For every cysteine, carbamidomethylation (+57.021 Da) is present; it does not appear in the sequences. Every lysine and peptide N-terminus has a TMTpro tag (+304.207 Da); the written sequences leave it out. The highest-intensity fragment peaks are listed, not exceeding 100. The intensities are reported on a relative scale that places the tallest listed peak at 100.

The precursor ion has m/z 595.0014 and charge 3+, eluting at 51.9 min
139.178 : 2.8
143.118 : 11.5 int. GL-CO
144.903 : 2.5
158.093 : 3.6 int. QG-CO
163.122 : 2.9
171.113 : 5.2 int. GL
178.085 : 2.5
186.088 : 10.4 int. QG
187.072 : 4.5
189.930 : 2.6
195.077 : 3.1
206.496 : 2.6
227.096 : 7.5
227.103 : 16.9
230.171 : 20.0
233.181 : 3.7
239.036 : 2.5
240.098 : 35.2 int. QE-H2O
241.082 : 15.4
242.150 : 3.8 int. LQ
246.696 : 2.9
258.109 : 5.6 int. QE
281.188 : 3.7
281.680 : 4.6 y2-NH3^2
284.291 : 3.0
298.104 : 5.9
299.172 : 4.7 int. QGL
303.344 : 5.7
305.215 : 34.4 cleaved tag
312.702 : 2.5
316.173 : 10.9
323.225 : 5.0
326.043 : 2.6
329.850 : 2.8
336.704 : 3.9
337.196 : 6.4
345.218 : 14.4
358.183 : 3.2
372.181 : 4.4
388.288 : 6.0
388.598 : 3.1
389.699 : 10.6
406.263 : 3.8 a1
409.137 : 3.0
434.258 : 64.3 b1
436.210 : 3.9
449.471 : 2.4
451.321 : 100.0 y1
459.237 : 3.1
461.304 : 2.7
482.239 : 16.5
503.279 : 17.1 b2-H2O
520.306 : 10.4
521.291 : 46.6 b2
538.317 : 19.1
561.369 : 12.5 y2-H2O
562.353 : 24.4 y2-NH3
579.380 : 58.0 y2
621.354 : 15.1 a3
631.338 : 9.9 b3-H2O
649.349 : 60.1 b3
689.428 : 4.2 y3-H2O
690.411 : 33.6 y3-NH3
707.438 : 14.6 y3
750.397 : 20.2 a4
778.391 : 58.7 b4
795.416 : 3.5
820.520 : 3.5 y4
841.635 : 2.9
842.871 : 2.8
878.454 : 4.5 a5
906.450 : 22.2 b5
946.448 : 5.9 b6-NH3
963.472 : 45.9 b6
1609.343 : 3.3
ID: ESQEQGLQQK
How sure: firm, 99%
Other candidates: n/a
PTMs: only the fixed ones; Calculated mass: 1781.9769 Da; Precursor mass error: +3.1 ppm; Explained intensity: 74%; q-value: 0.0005; Precursor neutral mass: 1781.982 Da; Residues the ladder does not order: none

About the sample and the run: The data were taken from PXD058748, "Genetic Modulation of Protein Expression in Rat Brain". Sample: Rattus norvegicus. Conditions of this sample: material: whole brain. Digestion protease: trypsin. Spectra were recorded on Orbitrap Fusion using HCD fragmentation.